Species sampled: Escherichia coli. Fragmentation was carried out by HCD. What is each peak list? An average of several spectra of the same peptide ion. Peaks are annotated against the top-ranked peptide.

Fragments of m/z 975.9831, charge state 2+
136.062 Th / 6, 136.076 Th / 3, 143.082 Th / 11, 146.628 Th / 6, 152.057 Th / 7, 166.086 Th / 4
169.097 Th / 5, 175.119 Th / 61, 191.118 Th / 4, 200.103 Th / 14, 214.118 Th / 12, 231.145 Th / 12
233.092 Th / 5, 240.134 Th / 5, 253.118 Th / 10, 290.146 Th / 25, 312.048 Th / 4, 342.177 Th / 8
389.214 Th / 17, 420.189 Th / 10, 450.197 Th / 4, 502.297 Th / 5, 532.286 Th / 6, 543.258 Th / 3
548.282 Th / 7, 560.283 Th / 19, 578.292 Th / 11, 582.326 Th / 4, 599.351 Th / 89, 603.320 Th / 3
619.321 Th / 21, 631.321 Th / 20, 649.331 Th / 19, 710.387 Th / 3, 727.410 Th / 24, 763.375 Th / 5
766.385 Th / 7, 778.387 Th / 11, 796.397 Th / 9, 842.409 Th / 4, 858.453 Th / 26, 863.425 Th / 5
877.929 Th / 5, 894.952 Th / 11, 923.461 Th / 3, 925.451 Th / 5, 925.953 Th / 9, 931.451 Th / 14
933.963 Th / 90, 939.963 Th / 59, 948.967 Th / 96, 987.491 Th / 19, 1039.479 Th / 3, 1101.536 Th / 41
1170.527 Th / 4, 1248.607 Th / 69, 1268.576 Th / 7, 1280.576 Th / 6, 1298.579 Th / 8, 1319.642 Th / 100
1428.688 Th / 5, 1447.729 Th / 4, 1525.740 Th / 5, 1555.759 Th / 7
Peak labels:
y1+: 175.119
y2+: 290.146
y3+: 389.214
y4+: 502.297
y5+: 599.351
y6+: 727.410
y7+: 858.453
y8+: 987.491
y9+: 1101.536
y10+: 1248.607
y11+: 1319.642
b2+: 143.082
b3+: 214.118
b4+: 342.177
y5-NH3+: 582.326
y6-NH3+: 710.387
y12-H2O++: 796.397
AQ internal: 200.103
Interpretation: AAAQK[Hex]AFNEMQPIVDR [confident, 99%]
Molecular formula: C83H135N23O29S
Monoisotopic mass: 1949.9517 Da
Protein's organism: Escherichia coli